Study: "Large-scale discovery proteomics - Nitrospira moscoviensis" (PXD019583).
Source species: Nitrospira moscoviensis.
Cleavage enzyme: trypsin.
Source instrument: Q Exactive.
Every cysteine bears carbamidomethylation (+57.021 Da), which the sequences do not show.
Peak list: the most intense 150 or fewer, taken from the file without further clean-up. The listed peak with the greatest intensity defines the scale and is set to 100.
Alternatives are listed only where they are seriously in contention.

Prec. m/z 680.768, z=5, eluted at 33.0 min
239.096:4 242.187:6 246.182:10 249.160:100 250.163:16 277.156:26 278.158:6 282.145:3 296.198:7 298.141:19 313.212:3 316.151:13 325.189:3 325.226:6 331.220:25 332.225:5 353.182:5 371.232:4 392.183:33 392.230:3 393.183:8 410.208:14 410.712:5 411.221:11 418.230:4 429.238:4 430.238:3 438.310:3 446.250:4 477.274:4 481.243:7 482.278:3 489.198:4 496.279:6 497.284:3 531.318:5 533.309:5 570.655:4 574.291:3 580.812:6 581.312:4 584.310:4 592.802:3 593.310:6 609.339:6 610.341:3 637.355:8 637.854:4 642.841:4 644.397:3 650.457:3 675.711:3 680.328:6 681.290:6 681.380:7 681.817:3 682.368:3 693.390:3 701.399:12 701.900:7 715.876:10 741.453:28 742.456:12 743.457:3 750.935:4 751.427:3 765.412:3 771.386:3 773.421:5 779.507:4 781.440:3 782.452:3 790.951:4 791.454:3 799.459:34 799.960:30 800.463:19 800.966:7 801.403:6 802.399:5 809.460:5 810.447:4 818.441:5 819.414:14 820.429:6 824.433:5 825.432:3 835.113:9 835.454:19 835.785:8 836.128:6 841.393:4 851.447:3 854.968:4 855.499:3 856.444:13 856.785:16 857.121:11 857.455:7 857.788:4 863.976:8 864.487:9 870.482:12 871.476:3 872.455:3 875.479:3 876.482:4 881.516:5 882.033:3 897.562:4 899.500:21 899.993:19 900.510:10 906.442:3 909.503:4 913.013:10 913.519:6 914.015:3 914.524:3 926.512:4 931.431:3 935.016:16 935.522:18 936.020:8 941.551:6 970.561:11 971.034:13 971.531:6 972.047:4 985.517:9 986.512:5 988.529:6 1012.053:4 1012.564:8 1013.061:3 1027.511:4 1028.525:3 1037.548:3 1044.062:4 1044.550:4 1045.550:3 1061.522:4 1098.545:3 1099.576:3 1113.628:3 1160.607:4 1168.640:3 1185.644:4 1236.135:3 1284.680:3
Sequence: YLDLSIKPPSAQM[Oxidation]AAAEPVKIVIEPFEDRR
Estimated probability: 99%
Mods: oxidation on M13; Cleavages seen: 17 of 29; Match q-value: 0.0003; Species: Nitrospira moscoviensis; Observed mass: 3398.804 Da; Order taken from the database: Y1-L2, L4-K7, P8-A11, M13-A14, I23-E24, P25-E27
Annotation: 242.19 is internal IK, 249.16 is a2, 250.16 is a2 iso1, 277.16 is b2, 278.16 is b2 iso1, 282.15 is internal PPS, 298.14 is internal AEP, 313.21 is y2-H2O, 316.15 is internal DLS, 325.23 is internal PVK, 331.22 is y2, 332.23 is y2 iso1, 353.18 is internal PPSA, 392.18 is b3, 393.18 is b3 iso1, 410.21 is y6 2+, 410.71 is y6 2+ iso1, 429.24 is internal LDLS, 438.31 is internal PVKI, 446.25 is y3, 481.24 is internal PPSAQ, 489.20 is internal PFED, 533.31 is y13 3+, 574.29 is b5-H2O, 580.81 is y9 2+, 581.31 is y9 2+ iso1, 637.36 is y10 2+, 637.85 is y10 2+ iso1, 701.40 is y11 2+, 701.90 is y11 2+ iso1, 750.94 is y12 2+, 790.95 is y13-NH3 2+, 791.45 is y13-NH3 2+ iso1, 799.46 is y13 2+, 799.96 is y13 2+ iso1, 800.46 is y13 2+ iso2, 800.97 is y13 2+ iso3, 801.40 is y6-H2O, 819.41 is y6, 854.97 is y14-H2O 2+, 856.44 is y23 3+, 856.79 is y23 3+ iso1, 857.12 is y23 3+ iso2, 857.46 is y23 3+ iso3, 863.98 is y14 2+, 899.50 is y15 2+, 926.51 is y16-NH3 2+, 931.43 is y7-NH3, 935.02 is y16 2+, 935.52 is y16 2+ iso1, 936.02 is y16 2+ iso2, 985.52 is b27 3+, 1012.05 is y18-CH4SO 2+, 1044.06 is y18 2+, 1061.52 is y8, 1099.58 is y19-NH3 2+, 1160.61 is y9, 1168.64 is b11-NH3, 1185.64 is b11
Likely interfering peptide: LTVVRPDGM[Oxidation]ISLPLIGDVK, charge 3, m/z 680.39; its peaks: 246.18 is y2, 418.23 is y4, 531.32 is y5, 644.40 is y6, 741.45 is y7